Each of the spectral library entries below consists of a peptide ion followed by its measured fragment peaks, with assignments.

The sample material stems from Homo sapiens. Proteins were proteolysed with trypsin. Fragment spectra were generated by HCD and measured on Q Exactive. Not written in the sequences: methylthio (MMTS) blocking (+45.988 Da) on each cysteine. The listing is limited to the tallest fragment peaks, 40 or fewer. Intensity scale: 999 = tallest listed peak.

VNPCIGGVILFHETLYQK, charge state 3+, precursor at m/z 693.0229
147.113 471 y1
169.098 490
173.128 239
197.092 458 b2-NH3
214.119 683 b2
219.062 660
227.103 226
235.093 326
244.167 485
247.057 999
323.207 324
327.202 272 IGGV internal
337.127 518
360.140 248 PCI internal
438.233 246 y3
544.137 448
544.222 248
566.365 869
573.254 335 b5
608.413 221
621.991 330 y16^3+
622.655 214
646.334 250
713.436 411
747.374 229
752.916 497 y13^2+
753.412 521 y13^2+ 13C
805.919 241
806.417 681
807.969 218
809.457 394 y14^2+
809.957 454 y14^2+ 13C
883.951 436 y15^2+
906.480 449
918.473 445 y7
932.478 581 y16^2+
980.975 385 y17-NH3^2+
1065.538 454 y8
1178.617 374 y9
1291.709 354 y10
Probability correct: 0.99